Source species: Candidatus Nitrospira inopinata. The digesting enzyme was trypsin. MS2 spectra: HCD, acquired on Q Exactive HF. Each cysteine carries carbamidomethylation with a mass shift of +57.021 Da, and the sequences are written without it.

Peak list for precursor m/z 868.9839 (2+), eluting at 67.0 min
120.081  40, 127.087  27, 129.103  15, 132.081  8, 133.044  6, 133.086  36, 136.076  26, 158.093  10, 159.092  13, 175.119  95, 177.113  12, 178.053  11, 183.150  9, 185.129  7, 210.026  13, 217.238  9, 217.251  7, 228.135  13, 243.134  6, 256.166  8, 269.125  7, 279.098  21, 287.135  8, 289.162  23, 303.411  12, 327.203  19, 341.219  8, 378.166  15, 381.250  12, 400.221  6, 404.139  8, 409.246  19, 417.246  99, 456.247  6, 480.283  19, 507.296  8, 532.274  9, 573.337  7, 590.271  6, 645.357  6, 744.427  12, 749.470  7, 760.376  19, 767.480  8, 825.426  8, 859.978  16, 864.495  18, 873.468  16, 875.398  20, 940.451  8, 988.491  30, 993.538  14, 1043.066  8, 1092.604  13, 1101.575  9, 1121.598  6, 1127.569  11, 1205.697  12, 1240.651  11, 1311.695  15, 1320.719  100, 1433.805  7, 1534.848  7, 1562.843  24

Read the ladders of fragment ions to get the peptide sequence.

The precursor appears at m/z 868.9839 with charge 2+; its neutral mass is 1735.953 Da.

y ladder, read from the C-terminal end, beginning with water plus a proton (19.018):
y1 175.119: +156.101 = R
y3 417.246: +242.127 = a mass that would fit E + L/I, or K + N
y4 532.274: +115.028 = D
y5 645.357: +113.083 = L/I
y6 744.427: +99.070 = V
y7 873.468: +129.041 = E
y8 988.491: +115.023 = D
Whole peptide (MH+) minus the last y ion: 748.47 = an unresolved gap

From a start of one proton (1.007), the b ions read from the N-terminal end:
b ion 409.246: +408.239 = an unresolved gap
b ion 480.283: +71.037 = A
b ion 749.470: +269.187 = a mass that would fit L/I + R
b ion 864.495: +115.025 = D
b ion 993.538: +129.043 = E
b ion 1092.604: +99.066 = V
b ion 1205.697: +113.093 = L/I
b ion 1320.719: +115.022 = D
b ion 1433.805: +113.086 = L/I
b ion 1562.843: +129.038 = E
Gap from the last b ion to MH+ - H2O: 156.11 = R

These singly charged ions give only part of the sequence: [408.239 Da]A[269.187 Da]DEVLDLER. Mass does not tell L from I, so L stands for either.

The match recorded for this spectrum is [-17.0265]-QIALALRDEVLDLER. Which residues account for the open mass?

Gap 408.239 -> [-17.0265]-QIAL (408.237)
Gap 269.187 -> LR (269.185)
Total: 1735.947 Da calculated, 1735.953 Da from the precursor.

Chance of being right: 99%
Interpreted peaks: y1-NH3+ 158.09; y1+ 175.12; int IA 185.13; int LE 243.13; int ALA 256.17; y2-NH3+ 287.14; a4+ 381.25; y3-NH3+ 400.22; b4+ 409.25; y3+ 417.25; b5+ 480.28; y4+ 532.27; y5+ 645.36; y6+ 744.43; b7+ 749.47; precursor-H2O++ 859.98; b8+ 864.50; y7+ 873.47; y8+ 988.49; b9+ 993.54; b10+ 1092.60; y9-NH3+ 1127.57; b11+ 1205.70; y10-NH3+ 1240.65; y11-NH3+ 1311.70; b12+ 1320.72; b13+ 1433.81; a14+ 1534.85; b14+ 1562.84